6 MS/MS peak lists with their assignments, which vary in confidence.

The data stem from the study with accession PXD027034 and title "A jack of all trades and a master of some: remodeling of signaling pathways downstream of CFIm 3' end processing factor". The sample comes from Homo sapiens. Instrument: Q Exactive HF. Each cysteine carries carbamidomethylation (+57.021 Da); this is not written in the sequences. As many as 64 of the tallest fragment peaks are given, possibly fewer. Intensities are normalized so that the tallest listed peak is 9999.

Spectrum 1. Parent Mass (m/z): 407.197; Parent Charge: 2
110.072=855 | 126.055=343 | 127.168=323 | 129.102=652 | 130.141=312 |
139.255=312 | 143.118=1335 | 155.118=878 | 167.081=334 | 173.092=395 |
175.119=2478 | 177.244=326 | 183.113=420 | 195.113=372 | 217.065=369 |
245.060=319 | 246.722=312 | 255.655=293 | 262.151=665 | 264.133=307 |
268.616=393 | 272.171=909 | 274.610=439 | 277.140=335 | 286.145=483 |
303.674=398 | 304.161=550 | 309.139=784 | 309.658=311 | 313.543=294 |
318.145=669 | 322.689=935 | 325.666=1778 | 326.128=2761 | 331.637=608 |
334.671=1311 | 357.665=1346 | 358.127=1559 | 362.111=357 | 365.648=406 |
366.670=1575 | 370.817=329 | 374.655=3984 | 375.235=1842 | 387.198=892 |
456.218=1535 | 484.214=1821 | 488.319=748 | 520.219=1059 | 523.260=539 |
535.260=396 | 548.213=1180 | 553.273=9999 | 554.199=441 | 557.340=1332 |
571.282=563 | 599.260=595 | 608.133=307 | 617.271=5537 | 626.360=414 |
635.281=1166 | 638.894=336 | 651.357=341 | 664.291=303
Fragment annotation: nothing assigned
Assignment: no reliable match

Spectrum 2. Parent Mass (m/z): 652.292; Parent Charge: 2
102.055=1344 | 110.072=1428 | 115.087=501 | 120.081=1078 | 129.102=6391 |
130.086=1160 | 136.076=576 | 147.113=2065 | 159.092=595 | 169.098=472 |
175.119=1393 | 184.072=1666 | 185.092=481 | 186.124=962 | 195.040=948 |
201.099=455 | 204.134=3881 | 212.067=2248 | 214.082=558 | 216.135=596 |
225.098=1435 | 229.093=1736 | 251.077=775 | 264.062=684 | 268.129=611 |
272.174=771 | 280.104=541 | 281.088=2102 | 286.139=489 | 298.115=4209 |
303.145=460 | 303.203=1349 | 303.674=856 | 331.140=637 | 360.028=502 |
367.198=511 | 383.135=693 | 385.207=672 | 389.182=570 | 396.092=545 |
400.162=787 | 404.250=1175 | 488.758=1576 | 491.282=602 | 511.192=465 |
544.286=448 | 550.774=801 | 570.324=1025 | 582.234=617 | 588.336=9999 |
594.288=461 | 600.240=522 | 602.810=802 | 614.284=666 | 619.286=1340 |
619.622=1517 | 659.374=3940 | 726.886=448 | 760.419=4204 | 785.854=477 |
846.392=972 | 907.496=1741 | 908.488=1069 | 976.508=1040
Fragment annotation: nothing assigned
Assignment: unknown

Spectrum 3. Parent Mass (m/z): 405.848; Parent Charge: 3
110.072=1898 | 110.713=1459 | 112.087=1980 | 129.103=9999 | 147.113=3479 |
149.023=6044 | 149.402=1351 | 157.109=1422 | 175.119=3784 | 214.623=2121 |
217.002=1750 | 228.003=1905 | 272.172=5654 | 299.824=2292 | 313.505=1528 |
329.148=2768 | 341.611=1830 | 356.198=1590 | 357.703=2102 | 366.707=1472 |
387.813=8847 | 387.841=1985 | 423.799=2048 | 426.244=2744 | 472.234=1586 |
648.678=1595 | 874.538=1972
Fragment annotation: nothing assigned
Assignment: unknown

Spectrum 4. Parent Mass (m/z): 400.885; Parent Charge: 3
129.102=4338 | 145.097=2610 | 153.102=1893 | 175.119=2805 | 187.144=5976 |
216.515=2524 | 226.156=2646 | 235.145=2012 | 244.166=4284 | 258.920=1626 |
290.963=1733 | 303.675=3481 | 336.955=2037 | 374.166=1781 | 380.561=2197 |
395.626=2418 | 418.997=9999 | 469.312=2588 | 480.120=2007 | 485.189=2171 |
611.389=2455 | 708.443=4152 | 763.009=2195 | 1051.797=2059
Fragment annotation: nothing assigned
Assignment: no confident match

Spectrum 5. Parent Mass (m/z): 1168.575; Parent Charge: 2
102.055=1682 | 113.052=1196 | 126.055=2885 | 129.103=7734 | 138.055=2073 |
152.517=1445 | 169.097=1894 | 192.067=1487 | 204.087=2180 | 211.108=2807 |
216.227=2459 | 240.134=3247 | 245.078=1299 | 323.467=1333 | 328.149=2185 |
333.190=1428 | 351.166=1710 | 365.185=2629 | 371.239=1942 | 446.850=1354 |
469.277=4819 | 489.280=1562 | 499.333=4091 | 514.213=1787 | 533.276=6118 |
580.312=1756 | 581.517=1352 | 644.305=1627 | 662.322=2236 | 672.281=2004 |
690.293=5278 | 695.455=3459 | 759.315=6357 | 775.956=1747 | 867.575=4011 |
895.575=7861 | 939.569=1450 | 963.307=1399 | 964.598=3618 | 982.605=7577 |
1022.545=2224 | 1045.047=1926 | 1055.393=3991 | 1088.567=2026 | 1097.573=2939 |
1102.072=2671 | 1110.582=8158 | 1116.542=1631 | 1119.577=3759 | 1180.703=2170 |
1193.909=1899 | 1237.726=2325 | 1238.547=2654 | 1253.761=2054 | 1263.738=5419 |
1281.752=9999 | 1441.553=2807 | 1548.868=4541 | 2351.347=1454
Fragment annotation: nothing assigned
Assignment: no confident match

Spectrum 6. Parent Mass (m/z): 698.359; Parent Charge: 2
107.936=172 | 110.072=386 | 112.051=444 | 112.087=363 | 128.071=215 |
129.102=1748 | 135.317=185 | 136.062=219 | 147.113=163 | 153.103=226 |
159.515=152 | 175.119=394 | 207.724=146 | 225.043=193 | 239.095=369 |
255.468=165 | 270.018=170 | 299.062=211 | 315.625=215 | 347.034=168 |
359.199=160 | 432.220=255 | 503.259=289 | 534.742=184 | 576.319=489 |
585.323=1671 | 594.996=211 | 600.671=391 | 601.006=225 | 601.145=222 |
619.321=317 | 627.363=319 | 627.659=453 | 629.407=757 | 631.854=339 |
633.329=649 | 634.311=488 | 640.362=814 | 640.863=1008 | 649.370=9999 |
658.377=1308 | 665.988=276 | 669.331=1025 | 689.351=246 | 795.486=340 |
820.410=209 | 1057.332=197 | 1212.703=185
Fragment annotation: nothing assigned
Assignment: unidentified